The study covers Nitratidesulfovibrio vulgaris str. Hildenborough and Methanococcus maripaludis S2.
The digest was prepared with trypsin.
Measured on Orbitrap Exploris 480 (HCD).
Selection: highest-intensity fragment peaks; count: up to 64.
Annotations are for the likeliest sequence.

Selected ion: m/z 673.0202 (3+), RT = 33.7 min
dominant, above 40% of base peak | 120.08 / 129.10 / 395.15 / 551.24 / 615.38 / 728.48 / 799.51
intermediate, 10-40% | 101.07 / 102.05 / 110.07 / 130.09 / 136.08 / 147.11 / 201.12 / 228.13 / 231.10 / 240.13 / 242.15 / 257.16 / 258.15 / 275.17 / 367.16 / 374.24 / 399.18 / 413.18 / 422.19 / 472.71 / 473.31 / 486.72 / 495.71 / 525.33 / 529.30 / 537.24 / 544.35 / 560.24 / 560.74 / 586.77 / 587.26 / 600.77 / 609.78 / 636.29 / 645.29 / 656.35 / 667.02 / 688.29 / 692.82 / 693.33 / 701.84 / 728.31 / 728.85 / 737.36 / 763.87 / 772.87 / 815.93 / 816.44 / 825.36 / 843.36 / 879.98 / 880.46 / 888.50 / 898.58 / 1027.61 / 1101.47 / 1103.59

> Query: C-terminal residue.
Lysine [K].

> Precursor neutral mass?
2016.039 Da [(m/z − 1.00728) × 3].

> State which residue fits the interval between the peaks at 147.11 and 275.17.
The distance between the peaks is 128.06, which fits the residue mass of glutamine (Q), 128.06.

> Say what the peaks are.
101.07 is Imm-Q, 102.05 is a1, 110.07 is Imm-H, 120.08 is Imm-F, 129.10 is y1-18, 130.09 is y1-17, 147.11 is y1, 228.13 is int VQ, 231.10 is a2, 242.15 is int AAV, 257.16 is y2-18, 258.15 is y2-17, 275.17 is y2, 374.24 is y3, 413.18 is b7-18^2, 422.19 is b7^2, 473.31 is y4, 486.72 is b8-18^2, 544.35 is y5, 551.24 is b9-18^2, 560.24 is b9^2, 600.77 is b10-18^2, 609.78 is b10^2, 615.38 is y6, 636.29 is b11-18^2, 645.29 is b11^2, 667.02 is parent-18^3, 688.29 is b6-18, 693.33 is b12-17^2, 701.84 is b12^2, 728.85 is b13-17^2, 737.36 is b13^2, 763.87 is b14-18^2, 772.87 is b14^2, 799.51 is y8, 815.93 is y15^2, 816.44 is y15^2 13C, 825.36 is b7-18, 843.36 is b7, 879.98 is y16^2, 898.58 is y9, 1027.61 is y10, 1101.47 is b9-18

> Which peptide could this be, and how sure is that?
EEKGFDHFEVALAAVVQK
P(correct): 0.99

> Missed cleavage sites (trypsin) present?
The peptide has 1, after K3.

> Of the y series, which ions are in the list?
y1, y2, y3, y4, y5, y6, y8, y9, y10, y15 and y16.